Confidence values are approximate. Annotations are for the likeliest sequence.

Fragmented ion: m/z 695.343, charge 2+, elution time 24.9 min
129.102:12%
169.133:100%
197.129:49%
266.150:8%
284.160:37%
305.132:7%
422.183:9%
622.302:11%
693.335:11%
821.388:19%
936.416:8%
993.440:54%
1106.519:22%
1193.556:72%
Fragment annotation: y3 +SC[Carbamidomethyl]R (422.18) | y5 +SI (622.30) | y6 +A (693.34) | y7 +Q (821.39) | y8 +D (936.42) | y9 +G (993.44) | y10 +L (1106.52) | y11 +S (1193.56) | b2 +PV (197.13) | b3 +S (284.16) | b3-H2O (266.15) | a2 (169.13)
Rank 1: PVSLGDQASISC[Carbamidomethyl]R - 99%
Theoretical neutral mass: 1388.6718 Da
Measured neutral mass: 1388.671 Da

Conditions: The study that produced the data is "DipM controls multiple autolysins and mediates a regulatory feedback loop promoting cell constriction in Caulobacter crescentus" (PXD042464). The material is from Caulobacter vibrioides. Conditions of this sample: strain: NA1000 derivative; material: cells; extract: anti-FLAG co-immunoprecipitation after formaldehyde crosslinking. The protease here was trypsin. Setup: Q Exactive Plus, HCD.